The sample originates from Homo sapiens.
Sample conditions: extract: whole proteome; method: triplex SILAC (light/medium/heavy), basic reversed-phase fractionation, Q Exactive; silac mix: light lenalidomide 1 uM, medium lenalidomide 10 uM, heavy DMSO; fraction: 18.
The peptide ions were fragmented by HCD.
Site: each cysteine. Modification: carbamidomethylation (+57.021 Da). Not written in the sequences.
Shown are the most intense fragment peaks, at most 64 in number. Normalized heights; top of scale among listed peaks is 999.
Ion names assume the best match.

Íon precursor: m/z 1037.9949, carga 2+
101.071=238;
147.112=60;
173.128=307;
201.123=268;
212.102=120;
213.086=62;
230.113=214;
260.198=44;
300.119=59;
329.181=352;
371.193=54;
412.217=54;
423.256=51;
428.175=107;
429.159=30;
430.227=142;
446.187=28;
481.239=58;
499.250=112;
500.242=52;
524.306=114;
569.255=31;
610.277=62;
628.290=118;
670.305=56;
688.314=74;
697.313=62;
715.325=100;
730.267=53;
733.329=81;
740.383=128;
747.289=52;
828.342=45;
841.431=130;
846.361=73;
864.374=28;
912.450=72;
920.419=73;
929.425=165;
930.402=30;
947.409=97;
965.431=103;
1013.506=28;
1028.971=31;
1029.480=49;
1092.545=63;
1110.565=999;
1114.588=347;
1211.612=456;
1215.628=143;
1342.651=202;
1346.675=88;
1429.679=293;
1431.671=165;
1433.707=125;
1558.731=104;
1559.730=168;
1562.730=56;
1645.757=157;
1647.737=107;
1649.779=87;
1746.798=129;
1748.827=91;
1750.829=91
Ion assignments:
y1 +K	147.112
y2 +L	260.198
y3 +Y	423.256
y4 +T	524.306
y6 +SE	740.383
y7 +T	841.431
y8 +A	912.450
y9 +T	1013.506
y10 +P	1110.565
y11 +T	1211.612
y12 +M	1342.651
y13 +S	1429.679
y14 +E	1558.731
y15 +S	1645.757
y16 +T	1746.798
b2 +TV	201.123
b3 +Q	329.181
b4 +T	430.227
b7 +SES	733.329
b8 +M	864.374
b9 +T	965.431
y10-H2O	1092.545
y17-NH3++	929.425
b4-H2O	412.217
b5-H2O	499.250
b6-H2O	628.290
b7-H2O	715.325
b8-H2O	846.361
b9-H2O	947.409
a2	173.128
precursor-NH3++	1029.480
internal QT-H2O	212.102
internal QT	230.113
internal TPTA	371.193
internal QTSE	446.187
Q immonium	101.071
y14 isotope	1559.730
Rank 1: TVQTSESMTPTATSETYLK
Reliability: 99%
Next best: n/a
PTMs: none | Molecular formula: C87H143N21O35S | Source protein: AFG1-like ATPase (AFG1L, Q8WV93) | Protein positions: 49-67 | Protein's organism: Homo sapiens | Measured neutral mass: 2073.975 Da